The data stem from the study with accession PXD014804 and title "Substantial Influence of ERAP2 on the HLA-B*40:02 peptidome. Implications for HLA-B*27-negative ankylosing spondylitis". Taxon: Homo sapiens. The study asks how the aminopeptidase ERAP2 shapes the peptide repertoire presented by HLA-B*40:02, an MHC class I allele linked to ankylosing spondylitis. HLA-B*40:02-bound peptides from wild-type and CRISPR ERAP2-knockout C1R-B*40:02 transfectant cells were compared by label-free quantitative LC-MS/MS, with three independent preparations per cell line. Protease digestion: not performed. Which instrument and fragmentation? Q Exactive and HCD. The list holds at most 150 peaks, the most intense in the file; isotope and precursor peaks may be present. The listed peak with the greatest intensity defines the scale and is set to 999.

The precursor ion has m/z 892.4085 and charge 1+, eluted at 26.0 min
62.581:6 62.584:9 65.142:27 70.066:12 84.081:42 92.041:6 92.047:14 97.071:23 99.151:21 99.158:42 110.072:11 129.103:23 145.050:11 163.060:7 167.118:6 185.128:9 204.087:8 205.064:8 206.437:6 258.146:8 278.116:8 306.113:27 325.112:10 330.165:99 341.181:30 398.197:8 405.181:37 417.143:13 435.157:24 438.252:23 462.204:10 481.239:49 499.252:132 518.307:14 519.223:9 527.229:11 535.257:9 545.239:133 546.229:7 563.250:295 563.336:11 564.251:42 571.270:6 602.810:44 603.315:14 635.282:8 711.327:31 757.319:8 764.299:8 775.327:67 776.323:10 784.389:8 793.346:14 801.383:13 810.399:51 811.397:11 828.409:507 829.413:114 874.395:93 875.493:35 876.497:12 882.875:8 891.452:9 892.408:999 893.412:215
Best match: KEM(+15.99)GTPDV (99%)
Modifications: oxidation on M3; Molecular formula: C36H61N9O15S; Precursor error: +0.5 ppm; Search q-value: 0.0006; Protein: Large ribosomal subunit protein eL31 (RPL31, P62899); Residues whose order the peaks leave open: P6-D7
Fragment annotation:
892.408	p
828.409	p-CH4SO
563.250	b5
893.412	p isotope
545.239	b5-H2O
499.252	b5-CH4SO
829.413	p-CH4SO isotope
330.165	y3
874.395	p-H2O
775.327	b7
84.081	immonium K-NH3
564.251	b5 isotope
405.181	b3
711.327	b7-CH4SO
341.181	b3-CH4SO
306.113	int. M(+15.99)GT
435.157	int. EM(+15.99)GT
70.066	immonium P
462.204	b4
776.323	b7 isotope
535.257	a5
635.282	y6
258.146	b2
757.319	b7-H2O
764.299	y7
546.229	b5-NH3
571.270	y6-CH4SO